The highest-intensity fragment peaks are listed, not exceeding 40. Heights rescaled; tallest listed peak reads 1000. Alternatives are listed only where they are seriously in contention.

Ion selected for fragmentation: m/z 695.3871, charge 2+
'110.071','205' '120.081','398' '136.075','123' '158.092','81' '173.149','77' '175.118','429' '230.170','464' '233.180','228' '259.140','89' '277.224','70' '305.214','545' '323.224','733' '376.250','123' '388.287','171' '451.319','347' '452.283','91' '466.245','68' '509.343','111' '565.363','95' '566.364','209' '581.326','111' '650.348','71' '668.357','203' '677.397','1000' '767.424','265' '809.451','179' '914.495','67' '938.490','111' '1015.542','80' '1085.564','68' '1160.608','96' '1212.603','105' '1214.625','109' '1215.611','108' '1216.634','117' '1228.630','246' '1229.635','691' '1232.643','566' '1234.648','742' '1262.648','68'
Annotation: 305.214 whole tag, 175.118 y1, 120.081 immonium F, 767.424 b4, 668.357 b3, 809.451 y7, 938.490 y8, 581.326 b2, 452.283 b1, 259.140 y2-NH3, 158.092 y1-NH3, 1015.542 b6, 650.348 b3-H2O, 914.495 b5
Call: (+304.21)-FQ(+0.98)SVFTVTR (99%)
Molecular formula: C58[13C]7H101N13[15N]2O18 | Calculated mass: 1388.7625 Da | Error: -2.0 ppm | Bonds covered: 7 of 8 | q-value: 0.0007 | Source protein: Complement C1q subcomponent subunit C (C1QC, P02747) | Neutral mass: 1388.760 Da

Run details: Sample from Homo sapiens. Protease used: trypsin. The measurements used Orbitrap Exploris 480 as the mass spectrometer and HCD for fragmentation.